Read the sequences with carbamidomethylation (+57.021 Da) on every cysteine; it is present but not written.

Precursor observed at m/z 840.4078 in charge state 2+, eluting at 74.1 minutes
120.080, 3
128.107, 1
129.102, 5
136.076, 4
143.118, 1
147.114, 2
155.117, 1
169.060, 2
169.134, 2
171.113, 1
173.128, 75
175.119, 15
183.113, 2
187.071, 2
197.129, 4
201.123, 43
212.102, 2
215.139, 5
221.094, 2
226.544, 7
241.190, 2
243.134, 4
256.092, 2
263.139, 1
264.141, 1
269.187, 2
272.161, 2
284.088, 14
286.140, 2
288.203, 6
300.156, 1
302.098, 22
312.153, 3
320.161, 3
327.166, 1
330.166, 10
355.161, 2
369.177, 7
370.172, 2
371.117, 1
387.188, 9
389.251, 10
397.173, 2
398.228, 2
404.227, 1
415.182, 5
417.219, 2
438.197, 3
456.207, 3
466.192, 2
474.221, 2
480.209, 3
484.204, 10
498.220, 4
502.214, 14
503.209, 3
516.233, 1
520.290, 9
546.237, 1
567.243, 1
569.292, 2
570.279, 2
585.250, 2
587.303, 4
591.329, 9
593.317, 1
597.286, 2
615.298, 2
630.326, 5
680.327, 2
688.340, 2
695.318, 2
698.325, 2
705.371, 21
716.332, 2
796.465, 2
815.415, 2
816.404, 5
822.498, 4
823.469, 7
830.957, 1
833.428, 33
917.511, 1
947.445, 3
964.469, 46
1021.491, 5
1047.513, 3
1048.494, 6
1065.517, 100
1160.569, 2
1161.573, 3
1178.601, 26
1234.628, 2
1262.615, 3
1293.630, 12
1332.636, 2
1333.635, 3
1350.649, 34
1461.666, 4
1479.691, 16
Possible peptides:
1. SLEGDITMQNAMTLR	0.99
Calculated monoisotopic mass: 1678.8018 Da
Mass error: -0.5 ppm
Share of listed intensity explained: 82%
Bonds covered: 13 of 14
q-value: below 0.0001
Protein: Anti-sigma factor antagonist (Ferpe_0995, H9UC61)
Species: Fervidobacterium pennivorans
Observed mass: 1678.801 Da
Specificity: one end was not made by the enzyme
Residues the ladder does not order: S1-L2
Matched peaks: 169.060 internal-EG-H2O, 173.128 a2, 175.119 y1, 183.113 b2-H2O, 187.071 internal-EG, 197.129 internal-IT-H2O, 201.123 b2, 215.139 internal-IT, 243.134 internal-LE, 284.088 internal-EGD-H2O, 286.140 internal-GDI, 288.203 y2, 300.156 internal-LEG, 302.098 internal-EGD, 312.153 b3-H2O, 330.166 b3, 369.177 b4-H2O, 387.188 b4, 389.251 y3, 415.182 internal-LEGD, 417.219 y7++, 474.221 y8-NH3++, 484.204 b5-H2O, 502.214 b5, 520.290 y4, 587.303 a6, 591.329 y5, 597.286 b6-H2O, 615.298 b6, 688.340 y6-NH3, 705.371 y6, 815.415 y7-H2O, 816.404 y7-NH3, 833.428 y7, 947.445 y8-NH3, 964.469 y8, 1047.513 y9-H2O, 1048.494 y9-NH3, 1065.517 y9, 1161.573 y10-NH3, 1178.601 y10, 1293.630 y11, 1332.636 y12-H2O, 1333.635 y12-NH3, 1350.649 y12, 1479.691 y13

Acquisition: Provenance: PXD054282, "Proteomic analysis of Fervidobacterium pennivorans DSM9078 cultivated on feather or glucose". The sample derives from Fervidobacterium pennivorans DSM 9078. The sample: strain: DSM 9078; genome: CP003260. Digestion of the proteins employed trypsin. Mass spectrometer used: Orbitrap Exploris 480.